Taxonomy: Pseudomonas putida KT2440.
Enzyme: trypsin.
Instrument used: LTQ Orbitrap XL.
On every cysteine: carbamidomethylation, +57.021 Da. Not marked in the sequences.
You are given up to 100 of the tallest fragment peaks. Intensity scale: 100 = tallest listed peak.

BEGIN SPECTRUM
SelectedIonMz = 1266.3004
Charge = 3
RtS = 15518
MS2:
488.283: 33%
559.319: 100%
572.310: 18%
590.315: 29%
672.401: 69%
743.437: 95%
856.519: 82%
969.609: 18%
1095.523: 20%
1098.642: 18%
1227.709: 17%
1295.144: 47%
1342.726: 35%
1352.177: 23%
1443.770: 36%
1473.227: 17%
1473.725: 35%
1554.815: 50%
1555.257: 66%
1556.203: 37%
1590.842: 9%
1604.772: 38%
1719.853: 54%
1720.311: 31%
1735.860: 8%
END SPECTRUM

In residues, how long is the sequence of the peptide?
Residues: 33.

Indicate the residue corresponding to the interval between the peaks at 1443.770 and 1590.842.
The step is 147.072; phenylalanine (F) has residue mass 147.068 and matches it.

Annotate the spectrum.
* 559.32 = y5
* 743.44 = y7
* 856.52 = y8
* 672.40 = y6
* 1719.85 = y15
* 1295.14 = y23^2
* 1443.77 = y13
* 1342.73 = y12
* 1473.73 = y26^2 iso1
* 488.28 = y4
* 590.32 = b5
* 1095.52 = b9
* 969.61 = y9
* 1098.64 = y10
* 572.31 = b5-H2O
* 1473.23 = y26^2
* 1227.71 = y11
* 1590.84 = y14
* 1735.86 = b15

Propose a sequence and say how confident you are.
VFLTEVYNEIGGRQENLDEFTDEEILALANNLK
Match probability: 99%
Other possibilities: none close

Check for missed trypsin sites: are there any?
Yes, 1; the enzyme did not cut after R13.

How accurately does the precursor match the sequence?
The expected m/z is 1266.3020, making the error -1.3 ppm.